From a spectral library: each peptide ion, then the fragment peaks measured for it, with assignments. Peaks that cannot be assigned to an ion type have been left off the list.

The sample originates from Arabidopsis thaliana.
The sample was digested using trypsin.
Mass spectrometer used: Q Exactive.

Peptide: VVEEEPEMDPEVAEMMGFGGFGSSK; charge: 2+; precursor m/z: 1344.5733
171.149	7	a2
199.107	4	internal EP-CO
199.144	9	b2
213.087	8	internal DP
227.102	11	internal EP
229.119	4	internal VE
241.081	6	internal EE-H2O
259.092	10	internal EE
328.186	9	b3
358.163	6	internal VEE
370.124	7	internal EEE-H2O
378.198	7	y4
388.136	15	internal EEE
457.229	12	b4
473.170	41	internal PEMD
487.201	11	internal VEEE
525.266	5	y5
558.276	7	a5
582.287	6	y6
586.274	17	b5
639.310	21	y7
699.265	4	internal PEMDPE
786.376	8	y8
812.365	7	b7
815.867	6	y16^2
843.399	26	y9
943.405	5	b8
974.439	18	y10
1051.947	45	y20^2
1058.427	7	b9
1105.478	17	y11
1234.523	17	y12
1305.557	37	y13
1404.630	10	y14
1612.721	7	y16-H2O
1630.721	100	y16
1745.754	31	y17
1876.780	14	y18
2102.885	74	y20
Confidence: almost certain

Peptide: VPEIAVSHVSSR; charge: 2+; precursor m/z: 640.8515
169.133	4	a2
197.128	5	b2
199.108	3	internal PE-CO
227.102	16	internal PE
298.175	1	a3
326.170	14	b3
340.186	10	internal PEI
349.182	4	y3
421.726	3	y8^2
439.255	5	b4
448.253	3	y4
478.268	9	y9^2
482.296	2	a5
510.290	9	b5
533.788	2	y10-H2O^2
542.791	4	y10^2
582.313	2	y11-H2O^2
585.308	9	y5
591.316	100	y11^2
672.339	29	y6
771.409	24	y7
833.448	2	b8
842.446	43	y8
955.529	17	y9
1066.561	2	y10-H2O
1084.567	24	y10
Confidence: almost certain